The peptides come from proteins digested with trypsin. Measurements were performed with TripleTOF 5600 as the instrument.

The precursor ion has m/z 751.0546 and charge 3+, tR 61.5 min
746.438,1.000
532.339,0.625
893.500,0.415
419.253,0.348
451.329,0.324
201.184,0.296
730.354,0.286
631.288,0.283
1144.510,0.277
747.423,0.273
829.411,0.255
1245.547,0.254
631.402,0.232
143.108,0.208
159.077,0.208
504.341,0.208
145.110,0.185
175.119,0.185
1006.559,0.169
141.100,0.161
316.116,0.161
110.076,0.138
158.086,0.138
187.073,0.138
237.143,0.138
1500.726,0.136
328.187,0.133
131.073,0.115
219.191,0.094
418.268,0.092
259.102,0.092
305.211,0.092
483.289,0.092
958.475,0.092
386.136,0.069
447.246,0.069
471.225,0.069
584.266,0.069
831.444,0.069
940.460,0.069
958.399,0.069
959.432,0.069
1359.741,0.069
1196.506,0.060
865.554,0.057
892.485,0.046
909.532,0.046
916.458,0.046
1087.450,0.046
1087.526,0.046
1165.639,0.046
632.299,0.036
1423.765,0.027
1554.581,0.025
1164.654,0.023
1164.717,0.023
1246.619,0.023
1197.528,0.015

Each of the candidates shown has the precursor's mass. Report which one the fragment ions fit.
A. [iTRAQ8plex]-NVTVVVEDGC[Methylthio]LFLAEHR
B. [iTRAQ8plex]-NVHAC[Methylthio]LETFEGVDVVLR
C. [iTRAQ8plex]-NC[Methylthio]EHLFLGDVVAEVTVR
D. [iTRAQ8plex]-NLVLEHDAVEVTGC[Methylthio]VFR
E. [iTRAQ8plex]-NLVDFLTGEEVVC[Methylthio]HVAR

The peptide is [iTRAQ8plex]-NLVDFLTGEEVVC[Methylthio]HVAR (E).

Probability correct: 99%
Fragment matches:
internal TG	159.077
y1	175.119
cleaved tag	305.211
internal GEE	316.116
internal LVD	328.187
b1	419.253
y8-NH3++	471.225
a2	504.341
b2	532.339
y5	631.288
b3	631.402
y6	730.354
b4	746.438
y7	829.411
b5	893.500
y8-H2O	940.460
y8	958.475
y10	1144.510
b8	1164.654
y11	1245.547